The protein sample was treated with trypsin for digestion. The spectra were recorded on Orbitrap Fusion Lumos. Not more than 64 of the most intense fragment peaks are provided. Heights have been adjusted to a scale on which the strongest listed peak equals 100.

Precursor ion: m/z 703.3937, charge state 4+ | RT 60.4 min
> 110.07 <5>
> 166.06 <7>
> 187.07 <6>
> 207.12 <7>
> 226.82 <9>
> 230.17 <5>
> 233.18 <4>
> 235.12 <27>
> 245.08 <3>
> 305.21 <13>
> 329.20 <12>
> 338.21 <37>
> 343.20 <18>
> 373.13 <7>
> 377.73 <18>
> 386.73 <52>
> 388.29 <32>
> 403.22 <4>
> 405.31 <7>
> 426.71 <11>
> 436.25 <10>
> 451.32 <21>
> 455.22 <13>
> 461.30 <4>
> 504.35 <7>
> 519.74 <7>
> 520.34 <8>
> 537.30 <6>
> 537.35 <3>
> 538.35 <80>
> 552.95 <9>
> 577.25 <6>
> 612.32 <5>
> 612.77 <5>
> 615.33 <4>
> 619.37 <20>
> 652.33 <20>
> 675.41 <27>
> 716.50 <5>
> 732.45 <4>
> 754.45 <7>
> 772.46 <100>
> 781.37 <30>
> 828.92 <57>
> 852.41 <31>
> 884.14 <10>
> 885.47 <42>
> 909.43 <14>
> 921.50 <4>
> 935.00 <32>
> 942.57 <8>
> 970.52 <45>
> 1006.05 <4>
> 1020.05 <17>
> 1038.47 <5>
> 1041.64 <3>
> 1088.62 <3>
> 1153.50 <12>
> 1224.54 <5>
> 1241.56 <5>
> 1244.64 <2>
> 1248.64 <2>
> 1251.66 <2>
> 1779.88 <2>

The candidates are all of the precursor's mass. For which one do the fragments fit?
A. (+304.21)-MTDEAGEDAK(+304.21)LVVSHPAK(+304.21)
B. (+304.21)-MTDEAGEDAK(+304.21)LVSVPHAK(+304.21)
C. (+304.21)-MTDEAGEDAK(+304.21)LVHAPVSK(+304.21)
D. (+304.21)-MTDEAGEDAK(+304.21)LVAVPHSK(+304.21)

Choice D, (+304.21)-MTDEAGEDAK(+304.21)LVAVPHSK(+304.21). Matches (b and y ions) = 15 for A, 15 for B, 16 for C and 22 for D.

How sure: secure, 99%
Peaks accounted for:
451.32,y1+ +K(+304.21)
538.35,y2+ +S
675.41,y3+ +H
338.21,y3++
772.46,y4+ +P
386.73,y4++
942.57,y6+ +AV
1041.64,y7+ +V
436.25,b1+ +(+304.21)-M
537.30,b2+ +T
652.33,b3+ +D
781.37,b4+ +E
852.41,b5+ +A
909.43,b6+ +G
1038.47,b7+ +E
1153.50,b8+ +D
1224.54,b9+ +A
828.92,b10++ +K(+304.21)
885.47,b11++ +L
935.00,b12++ +V
970.52,b13++ +A
1020.05,b14++ +V
520.34,y2-H2O+
329.20,y3-H2O++
754.45,y4-H2O+
377.73,y4-H2O++
187.07,int(GE)
207.12,int(PH-CO)
235.12,int(PH)
245.08,int(DE)
373.13,int(DEAG)
504.35,int(AK(+304.21))
619.37,int(DAK(+304.21))
716.50,int(AK(+304.21)LV)
732.45,int(DAK(+304.21)L)
110.07,H immonium
305.21,intact tag